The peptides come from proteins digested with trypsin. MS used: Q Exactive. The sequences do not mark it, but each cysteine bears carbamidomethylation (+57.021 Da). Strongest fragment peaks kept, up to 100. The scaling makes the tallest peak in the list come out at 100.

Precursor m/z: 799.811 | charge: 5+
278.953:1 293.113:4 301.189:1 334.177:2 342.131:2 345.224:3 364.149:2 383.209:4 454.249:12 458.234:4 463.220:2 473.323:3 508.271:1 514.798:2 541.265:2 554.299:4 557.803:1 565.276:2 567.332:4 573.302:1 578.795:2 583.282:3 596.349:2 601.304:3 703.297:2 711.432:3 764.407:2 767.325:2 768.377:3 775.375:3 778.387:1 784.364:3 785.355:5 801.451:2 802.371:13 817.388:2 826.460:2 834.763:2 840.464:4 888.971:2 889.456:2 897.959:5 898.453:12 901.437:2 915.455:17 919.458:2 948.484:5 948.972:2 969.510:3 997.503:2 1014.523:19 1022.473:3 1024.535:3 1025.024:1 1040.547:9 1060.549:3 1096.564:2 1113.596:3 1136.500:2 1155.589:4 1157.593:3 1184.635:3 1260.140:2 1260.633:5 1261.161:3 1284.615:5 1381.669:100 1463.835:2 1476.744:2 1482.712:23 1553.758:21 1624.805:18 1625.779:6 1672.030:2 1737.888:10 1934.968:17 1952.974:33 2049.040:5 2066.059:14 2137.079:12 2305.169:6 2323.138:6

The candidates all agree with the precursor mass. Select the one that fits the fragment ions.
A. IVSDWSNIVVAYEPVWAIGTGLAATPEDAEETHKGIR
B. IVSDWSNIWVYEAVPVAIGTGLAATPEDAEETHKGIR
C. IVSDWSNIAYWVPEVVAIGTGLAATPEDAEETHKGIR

A = IVSDWSNIVVAYEPVWAIGTGLAATPEDAEETHKGIR. The matched b and y ions number 27 for A, 21 for B and 21 for C.

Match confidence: 99%
Peak labels: 1381.669 [y12]; 1952.974 [y19]; 1482.712 [y13]; 1553.758 [y14]; 1014.523 [b9]; 1624.805 [y15]; 1934.968 [y19-H2O]; 915.455 [b8]; 2066.059 [y20]; 802.371 [b7]; 2137.079 [y21]; 454.249 [int. PVWA]; 1737.888 [y16]; 1040.547 [y9]; 2305.169 [y22-H2O]; 2323.138 [y22]; 1260.633 [y24++ 13C]; 948.484 [y18++]; 785.355 [b7-NH3]; 897.959 [y17++]; 2049.040 [y20-NH3]; 1284.615 [y11]; 840.464 [y7]; 383.209 [int. PVW]; 293.113 [int. YE]; 567.332 [int. PVWAI]; 1155.589 [y10]; 345.224 [y3]; 1060.549 [y21-NH3++]; 1113.596 [b10]; 1024.535 [y20-H2O++]; 711.432 [y6]; 969.510 [y8]; 768.377 [y14-H2O++]; 601.304 [b5]; 473.323 [y4]; 1184.635 [b11]; 583.282 [b5-H2O]; 784.364 [b7-H2O]; 463.220 [int. VAYE]; 1260.140 [y24++]; 1476.744 [b13]; 1096.564 [b10-NH3]; 889.456 [y17-NH3++]; 997.503 [b9-NH3]; 334.177 [int. VAY]; 342.131 [int. PED]; 364.149 [int. AYE]; 573.302 [a5]; 1025.024 [y20-NH3++]